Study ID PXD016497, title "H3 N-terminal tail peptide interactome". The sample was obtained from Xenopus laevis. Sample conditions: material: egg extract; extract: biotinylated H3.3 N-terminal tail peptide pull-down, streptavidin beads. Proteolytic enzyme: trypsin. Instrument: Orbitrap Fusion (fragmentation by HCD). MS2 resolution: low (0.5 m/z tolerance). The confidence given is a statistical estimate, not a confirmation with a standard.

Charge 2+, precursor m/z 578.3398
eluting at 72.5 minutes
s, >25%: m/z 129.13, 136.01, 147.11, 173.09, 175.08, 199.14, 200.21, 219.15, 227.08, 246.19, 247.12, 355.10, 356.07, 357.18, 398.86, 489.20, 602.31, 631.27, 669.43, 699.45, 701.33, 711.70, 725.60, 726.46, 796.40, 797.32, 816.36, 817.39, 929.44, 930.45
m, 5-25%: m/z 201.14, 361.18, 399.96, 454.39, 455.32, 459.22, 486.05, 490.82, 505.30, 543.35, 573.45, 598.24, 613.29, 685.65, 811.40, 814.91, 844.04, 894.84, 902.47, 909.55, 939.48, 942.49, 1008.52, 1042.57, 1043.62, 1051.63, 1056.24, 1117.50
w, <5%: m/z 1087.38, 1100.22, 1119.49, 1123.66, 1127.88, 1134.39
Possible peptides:
- ILLDVLQDAR | 99%
Modifications: none
Formula: C51H90N14O16
Monoisotopic mass: 1154.6659 Da
Error: -0.8 ppm
Intensity explained: 36%
Bond coverage: 9 of 9
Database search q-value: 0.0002
Order not fixed by the main ion series: none
Ion assignments:
175.08: y1
199.14: a2
227.08: b2
246.19: y2
361.18: y3
455.32: b4
489.20: y4
602.31: y5
701.33: y6
816.36: y7
817.39: y7+i
929.44: y8
1042.57: y9
1043.62: y9+i